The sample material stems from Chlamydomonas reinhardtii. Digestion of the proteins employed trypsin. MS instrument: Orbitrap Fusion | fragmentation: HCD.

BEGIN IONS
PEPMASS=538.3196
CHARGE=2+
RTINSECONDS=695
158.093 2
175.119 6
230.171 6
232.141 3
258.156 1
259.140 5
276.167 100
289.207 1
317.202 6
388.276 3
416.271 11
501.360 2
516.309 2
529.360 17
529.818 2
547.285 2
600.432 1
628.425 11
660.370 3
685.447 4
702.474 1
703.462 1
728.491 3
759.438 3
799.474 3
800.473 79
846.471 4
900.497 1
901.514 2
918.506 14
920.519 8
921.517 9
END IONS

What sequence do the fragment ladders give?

The precursor at m/z 538.3196, charge 2+, has a neutral mass of 1074.625 Da.

y series | from C-terminus | start H2O + H+ (19.018):
y1 175.119: +156.101 = R
y2 276.167: +101.048 = T
y 547.285: +271.118 = possibly D + R
y 660.370: +113.085 = L/I
y 759.438: +99.068 = V
From: last y ion; to: whole peptide (MH+); difference: 316.19 = S with the terminal +229.16

Take a proton (1.007) as the start and read the b series from the N-terminus:
b1 317.202: +316.195 = S with the terminal +229.16
b2 416.271: +99.069 = V
b3 529.360: +113.089 = L/I
b4 628.425: +99.065 = V
b5 685.447: +57.022 = G
b6 800.473: +115.026 = D
b7 901.514: +101.041 = T
The gap from the last b ion to the whole peptide (MH+, less water) is 156.11, which corresponds to R

The match is (+229.16)-SVIVGDTR (calculated mass 1074.624 Da). The masses do not tell L from I, so that choice is not read from the ladders.

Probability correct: 99%
Fragment matches:
158.093	y1-NH3+
175.119	y1+
230.171	cleaved tag
258.156	y2-H2O+
259.140	y2-NH3+
276.167	y2+
289.207	a1+
317.202	b1+
388.276	a2+
416.271	b2+
501.360	a3+
529.360	b3+
547.285	y5+
600.432	a4+
628.425	b4+
660.370	y6+
685.447	b5+
759.438	y7+
800.473	b6+
901.514	b7+